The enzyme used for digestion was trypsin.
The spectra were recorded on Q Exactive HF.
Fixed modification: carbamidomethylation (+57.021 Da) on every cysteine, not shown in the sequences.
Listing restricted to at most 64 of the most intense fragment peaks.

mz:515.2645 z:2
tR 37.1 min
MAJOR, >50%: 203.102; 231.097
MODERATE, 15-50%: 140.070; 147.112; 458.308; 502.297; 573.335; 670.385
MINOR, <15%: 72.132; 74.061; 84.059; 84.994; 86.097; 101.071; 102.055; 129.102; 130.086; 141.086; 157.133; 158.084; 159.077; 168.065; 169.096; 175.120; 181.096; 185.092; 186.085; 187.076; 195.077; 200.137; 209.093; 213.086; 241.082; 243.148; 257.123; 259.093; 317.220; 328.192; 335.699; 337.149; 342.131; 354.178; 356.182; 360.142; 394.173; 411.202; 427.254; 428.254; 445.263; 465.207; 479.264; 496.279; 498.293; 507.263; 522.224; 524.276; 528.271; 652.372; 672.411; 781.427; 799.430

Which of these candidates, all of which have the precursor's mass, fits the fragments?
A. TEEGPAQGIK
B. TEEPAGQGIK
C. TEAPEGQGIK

B, TEEPAGQGIK. Matched b and y ion counts: 7 for A, 9 for B and 5 for C.

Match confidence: 99%
Peaks accounted for: 74.061 a1, 86.097 Imm-L/I, 101.071 Imm-Q, 102.055 Imm-E, 129.102 y1-H2O, 130.086 y1-NH3, 147.112 y1, 169.096 int(PA), 203.102 a2, 213.086 b2-H2O, 231.097 b2, 241.082 int(EE-H2O), 257.123 int(AGQ), 259.093 int(EE), 317.220 y3, 335.699 y7++, 342.131 b3-H2O, 354.178 int(PAGQ), 360.142 b3, 411.202 int(PAGQG), 428.254 y4-NH3, 502.297 y5, 573.335 y6, 670.385 y7, 781.427 y8-H2O, 799.430 y8